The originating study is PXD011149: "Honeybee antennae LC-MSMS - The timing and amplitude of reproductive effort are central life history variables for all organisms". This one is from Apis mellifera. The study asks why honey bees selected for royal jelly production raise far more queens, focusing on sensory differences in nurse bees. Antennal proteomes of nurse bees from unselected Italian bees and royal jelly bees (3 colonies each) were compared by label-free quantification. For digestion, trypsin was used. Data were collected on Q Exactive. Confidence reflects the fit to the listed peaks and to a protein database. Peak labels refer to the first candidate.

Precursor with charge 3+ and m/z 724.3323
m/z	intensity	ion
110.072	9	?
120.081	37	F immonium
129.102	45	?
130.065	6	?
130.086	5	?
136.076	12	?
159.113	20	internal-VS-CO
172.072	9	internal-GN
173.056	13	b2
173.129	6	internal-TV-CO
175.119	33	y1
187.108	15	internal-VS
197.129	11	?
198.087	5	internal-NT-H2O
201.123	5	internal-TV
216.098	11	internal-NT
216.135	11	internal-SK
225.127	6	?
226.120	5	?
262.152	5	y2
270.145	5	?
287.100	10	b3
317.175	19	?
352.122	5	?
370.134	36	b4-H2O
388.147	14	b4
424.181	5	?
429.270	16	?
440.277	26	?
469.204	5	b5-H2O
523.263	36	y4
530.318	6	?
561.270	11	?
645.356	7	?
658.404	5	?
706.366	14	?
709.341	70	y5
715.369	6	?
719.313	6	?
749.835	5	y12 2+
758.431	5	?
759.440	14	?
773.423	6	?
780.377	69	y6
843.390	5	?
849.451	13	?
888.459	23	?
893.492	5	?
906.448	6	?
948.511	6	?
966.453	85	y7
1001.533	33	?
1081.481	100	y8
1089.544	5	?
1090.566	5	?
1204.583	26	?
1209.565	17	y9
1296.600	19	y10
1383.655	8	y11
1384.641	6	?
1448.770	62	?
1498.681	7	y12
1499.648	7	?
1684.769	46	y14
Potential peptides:
1. DGNTVSVDSSKDWAWNFSR, very strong, 99%
Mods: none
Chemical formula: C94H135N27O33
Precursor error: +1.6 ppm
Cleavages seen: 15 of 18
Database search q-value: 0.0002
Source protein: Citrate synthase (410059, A0A7M7R5Z7)
Position in protein: 223-241
Stretches of unproven order: D1-G2, S6-V7, N16-F17